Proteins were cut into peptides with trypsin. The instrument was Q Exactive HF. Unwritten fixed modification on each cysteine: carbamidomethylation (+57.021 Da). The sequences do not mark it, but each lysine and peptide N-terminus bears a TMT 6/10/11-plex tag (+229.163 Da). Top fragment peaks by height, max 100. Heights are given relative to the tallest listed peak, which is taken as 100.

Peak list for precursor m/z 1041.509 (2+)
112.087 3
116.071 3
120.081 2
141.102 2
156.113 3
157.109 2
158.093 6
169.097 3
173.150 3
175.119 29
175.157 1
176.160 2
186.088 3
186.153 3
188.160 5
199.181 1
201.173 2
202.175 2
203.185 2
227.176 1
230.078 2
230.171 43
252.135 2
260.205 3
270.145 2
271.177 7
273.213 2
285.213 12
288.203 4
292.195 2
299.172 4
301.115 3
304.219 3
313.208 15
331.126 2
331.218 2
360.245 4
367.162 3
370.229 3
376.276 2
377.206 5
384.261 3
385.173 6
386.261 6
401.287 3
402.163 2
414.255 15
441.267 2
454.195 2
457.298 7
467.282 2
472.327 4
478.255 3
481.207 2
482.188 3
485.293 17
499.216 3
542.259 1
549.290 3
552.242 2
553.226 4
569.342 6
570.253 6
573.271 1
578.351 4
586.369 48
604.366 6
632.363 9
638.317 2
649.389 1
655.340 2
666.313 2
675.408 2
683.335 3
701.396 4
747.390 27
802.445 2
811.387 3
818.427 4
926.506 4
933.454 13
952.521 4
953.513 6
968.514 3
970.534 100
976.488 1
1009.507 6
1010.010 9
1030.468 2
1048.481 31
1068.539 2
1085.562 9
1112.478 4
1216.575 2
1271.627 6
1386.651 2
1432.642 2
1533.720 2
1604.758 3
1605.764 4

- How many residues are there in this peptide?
  The peptide has 17 residues.

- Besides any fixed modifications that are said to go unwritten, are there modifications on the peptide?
  Affirmative: oxidation on M1.

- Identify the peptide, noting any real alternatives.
  M[Oxidation]TAFDADDPATDNALLR (confidence 0.99)

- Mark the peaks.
  175.119: y1; 288.203: y2; 401.287: y3; 472.327: y4; 586.369: y5; 701.396: y6; 802.445: y7; 970.534: y9; 1085.562: y10; 1271.627: y12; 1386.651: y13; 1533.720: y14; 1604.758: y15; 377.206: b1; 478.255: b2; 549.290: b3; 811.387: b5; 1112.478: b8; 157.109: y1-H2O; 158.093: y1-NH3; 271.177: y2-NH3; 384.261: y3-NH3; 569.342: y5-NH3; 952.521: y9-H2O; 953.513: y9-NH3; 1068.539: y10-NH3; 414.255: b2-CH4SO; 485.293: b3-CH4SO; 632.363: b4-CH4SO; 747.390: b5-CH4SO; 818.427: b6-CH4SO; 933.454: b7-CH4SO; 1048.481: b8-CH4SO; 1216.575: b10-CH4SO; 1432.642: b12-CH4SO; 1009.507: parent-CH4SO^2+; 141.102: internal PA-CO; 169.097: internal PA; 186.088: internal NA; 199.181: internal LL-CO; 227.176: internal LL; 230.078: internal DN; 252.135: internal PAT-H2O; 270.145: internal PAT; 299.172: internal NAL; 301.115: internal DNA; 331.126: internal TDN; 385.173: internal DPAT; 402.163: internal ATDN; 499.216: internal PATDN; 570.253: internal PATDNA; 112.087: R-NH3 immonium; 120.081: F immonium; 230.171: cleaved tag; 1010.010: parent-CH4SO^2+ isotope; 1605.764: y15 isotope

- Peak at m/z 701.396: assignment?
  m/z: 701.396 | Ion: y6 | Description: the last 6 residues (DNALLR), charge 1+

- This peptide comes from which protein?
  Cadherin-13 (Cdh13, Q9WTR5), residues 267 to 283 (other genes whose proteins hold it: 1).